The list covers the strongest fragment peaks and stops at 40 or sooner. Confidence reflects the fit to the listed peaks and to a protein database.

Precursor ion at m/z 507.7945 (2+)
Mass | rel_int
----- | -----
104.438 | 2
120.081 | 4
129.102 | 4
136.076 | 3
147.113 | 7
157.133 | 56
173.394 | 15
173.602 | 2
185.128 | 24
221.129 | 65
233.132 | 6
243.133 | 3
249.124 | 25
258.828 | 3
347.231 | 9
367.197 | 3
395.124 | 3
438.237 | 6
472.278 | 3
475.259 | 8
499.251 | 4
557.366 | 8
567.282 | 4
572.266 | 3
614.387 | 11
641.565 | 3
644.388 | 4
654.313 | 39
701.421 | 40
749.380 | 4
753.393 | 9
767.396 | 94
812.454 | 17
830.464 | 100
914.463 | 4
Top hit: AIESGPLSLK, probability 99%
Theoretical neutral mass: 1013.5757 Da; Matched intensity: 47%; Bonds covered: 7 of 9; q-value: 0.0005; From protein: D-arabitol-phosphate dehydrogenase (FEAC_14390, A0A0D8FX06); Residues: 27-36; Observed mass: 1013.574 Da
Fragment assignments:
m/z 129.10: y1-H2O
m/z 147.11: y1
m/z 157.13: a2
m/z 185.13: b2
m/z 243.13: int IE
m/z 347.23: y3
m/z 472.28: y9++
m/z 557.37: y5
m/z 614.39: y6
m/z 701.42: y7
m/z 812.45: y8-H2O
m/z 830.46: y8

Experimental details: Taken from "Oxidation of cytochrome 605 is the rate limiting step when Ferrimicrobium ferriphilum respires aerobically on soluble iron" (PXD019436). Sample source (organism): Ferrimicrobium acidiphilum DSM 19497. Sample conditions: run type: fraction series; strain: DSM 19497; material: cells; fraction: basic reverse phase fraction 08. The sample was digested using trypsin. Fragmentation was carried out by HCD, with Orbitrap Fusion as the instrument.